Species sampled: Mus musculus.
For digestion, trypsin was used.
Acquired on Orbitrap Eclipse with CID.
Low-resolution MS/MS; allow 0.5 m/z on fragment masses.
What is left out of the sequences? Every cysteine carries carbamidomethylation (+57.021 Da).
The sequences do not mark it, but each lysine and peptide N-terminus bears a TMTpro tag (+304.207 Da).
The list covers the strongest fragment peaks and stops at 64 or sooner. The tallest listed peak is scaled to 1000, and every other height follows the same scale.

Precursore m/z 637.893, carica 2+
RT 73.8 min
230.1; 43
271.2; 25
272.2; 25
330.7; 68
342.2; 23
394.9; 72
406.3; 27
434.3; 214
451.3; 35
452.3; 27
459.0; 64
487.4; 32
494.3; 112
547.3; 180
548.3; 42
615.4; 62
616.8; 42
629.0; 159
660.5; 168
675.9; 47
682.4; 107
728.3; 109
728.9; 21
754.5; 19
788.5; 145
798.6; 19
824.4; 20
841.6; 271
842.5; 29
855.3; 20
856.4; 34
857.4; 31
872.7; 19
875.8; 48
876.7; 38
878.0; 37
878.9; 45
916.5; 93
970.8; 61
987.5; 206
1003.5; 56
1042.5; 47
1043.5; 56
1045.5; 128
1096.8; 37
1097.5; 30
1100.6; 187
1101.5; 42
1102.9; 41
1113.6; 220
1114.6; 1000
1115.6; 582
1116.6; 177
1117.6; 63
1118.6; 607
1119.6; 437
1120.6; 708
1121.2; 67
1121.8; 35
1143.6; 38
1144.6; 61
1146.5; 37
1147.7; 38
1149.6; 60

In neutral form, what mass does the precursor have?
First m/z − 1.00728, then × 2: 1273.771 Da.

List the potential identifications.
EILQQALR
Posterior probability: 99%
Could also be: none found

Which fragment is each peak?
y7	841.6
b1	434.3
b6	987.5
b7	1100.6
b2	547.3
b3	660.5
prec-H2O^2+	629.0
b4	788.5
y6	728.3
b5	916.5
y5	615.4
b2 isotope	548.3
b7 isotope	1101.5
y4	487.4
y7 isotope	842.5
a1	406.3
y2-NH3	271.2
y3-NH3	342.2

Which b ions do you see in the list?
b1, b2, b3, b4, b5, b6 and b7.

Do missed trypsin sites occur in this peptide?
Count: 0.